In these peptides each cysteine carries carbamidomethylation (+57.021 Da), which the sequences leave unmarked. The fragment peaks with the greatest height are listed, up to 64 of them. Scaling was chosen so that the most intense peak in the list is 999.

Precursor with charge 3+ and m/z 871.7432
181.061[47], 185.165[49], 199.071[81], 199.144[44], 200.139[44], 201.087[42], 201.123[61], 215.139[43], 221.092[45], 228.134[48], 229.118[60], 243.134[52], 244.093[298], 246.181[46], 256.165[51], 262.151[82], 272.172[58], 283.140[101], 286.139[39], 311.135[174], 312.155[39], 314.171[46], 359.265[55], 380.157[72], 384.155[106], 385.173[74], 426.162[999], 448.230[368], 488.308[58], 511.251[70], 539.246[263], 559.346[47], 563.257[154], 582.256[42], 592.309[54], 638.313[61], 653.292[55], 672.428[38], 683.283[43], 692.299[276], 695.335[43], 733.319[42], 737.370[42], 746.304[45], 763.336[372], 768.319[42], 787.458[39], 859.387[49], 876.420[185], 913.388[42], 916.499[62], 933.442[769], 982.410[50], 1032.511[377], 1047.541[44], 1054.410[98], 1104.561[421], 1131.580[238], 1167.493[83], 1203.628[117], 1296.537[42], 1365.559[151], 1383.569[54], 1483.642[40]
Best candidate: YGYPTADNN[+0.9840]GIESVVVGLAEDWSR
Estimated probability: 0.80
Other possibilities: YGYPTADN[+0.9840]NGIESVVVGLAEDWSR - 0.15
The doubt is over which residue is modified.
Source protein: Type IV pilus, mannose-sensitive hemagglutinin A (mshA, B6EM80) | Location: 84-107 | Organism: Aliivibrio salmonicida | Neutral mass: 2612.208 Da
Labelled peaks for the first candidate:
199.14,VV internal
201.09,AE internal
215.14,IE-CO internal
221.09,b2
243.13,IE internal
256.17,VVG internal
262.15,y2
286.14,N[+0.9840]GI internal
314.17,LAE internal
384.16,b3
385.17,PTAD internal
448.23,y3
563.26,y4
582.26,b5
653.29,b6
692.30,y5
746.30,y6-NH3
763.34,y6
768.32,b7
859.39,y7-NH3
876.42,y7
933.44,y8
1032.51,y9
1054.41,b10
1131.58,y10
1167.49,b11
1296.54,b12
1365.56,b13-H2O
1383.57,b13

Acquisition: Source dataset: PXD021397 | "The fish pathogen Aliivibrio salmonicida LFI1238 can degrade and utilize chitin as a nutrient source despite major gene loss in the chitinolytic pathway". The sample analysed here came from Aliivibrio salmonicida LFI1238. Recorded for this sample: strain: LFI1238; medium: minimal medium with 1% beta-chitin as sole carbon source; time: mid-exponential phase. Digestion was done with trypsin. The peptide ions were fragmented by HCD; the mass spectrometer was Q Exactive.